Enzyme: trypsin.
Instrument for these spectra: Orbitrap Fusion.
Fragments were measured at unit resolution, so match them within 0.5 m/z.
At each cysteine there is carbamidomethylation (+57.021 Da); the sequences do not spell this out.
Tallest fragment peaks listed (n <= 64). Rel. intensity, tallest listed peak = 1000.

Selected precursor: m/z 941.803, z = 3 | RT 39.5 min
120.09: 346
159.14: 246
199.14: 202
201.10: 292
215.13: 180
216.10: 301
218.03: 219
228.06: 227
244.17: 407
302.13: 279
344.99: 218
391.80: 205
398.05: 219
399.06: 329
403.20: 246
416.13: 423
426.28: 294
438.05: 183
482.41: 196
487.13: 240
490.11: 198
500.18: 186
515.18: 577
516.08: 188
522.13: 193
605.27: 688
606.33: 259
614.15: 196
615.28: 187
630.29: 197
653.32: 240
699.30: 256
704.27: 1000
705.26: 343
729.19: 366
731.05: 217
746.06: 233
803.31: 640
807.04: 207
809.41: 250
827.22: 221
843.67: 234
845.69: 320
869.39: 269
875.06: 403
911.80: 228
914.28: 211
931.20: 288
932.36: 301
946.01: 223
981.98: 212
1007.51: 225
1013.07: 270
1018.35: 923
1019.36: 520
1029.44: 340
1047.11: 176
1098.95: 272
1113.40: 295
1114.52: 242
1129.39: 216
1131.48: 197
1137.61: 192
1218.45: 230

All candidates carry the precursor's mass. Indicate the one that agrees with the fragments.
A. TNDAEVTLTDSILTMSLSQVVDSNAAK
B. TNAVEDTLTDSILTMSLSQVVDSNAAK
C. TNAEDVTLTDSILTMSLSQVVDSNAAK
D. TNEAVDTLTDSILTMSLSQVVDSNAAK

The answer is TNEAVDTLTDSILTMSLSQVVDSNAAK, option D. Matched ions (b and y): 14 for A, 15 for B, 15 for C and 17 for D.

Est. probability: 99%
Ions assigned: y2-NH3 at 201.10; b2 at 216.10; y2 at 218.03; b3 at 344.99; b4-H2O at 398.05; b4-NH3 at 399.06; y4 at 403.20; b4 at 416.13; y5 at 490.11; b5 at 515.18; b5 M+1 at 516.08; y6 at 605.27; y6 M+1 at 606.33; b6 at 630.29; y7 at 704.27; y7 M+1 at 705.26; y8 at 803.31; y10 at 1018.35; y10 M+1 at 1019.36; y20^2 at 1047.11; b11-H2O at 1129.39; y11 at 1131.48; y12 at 1218.45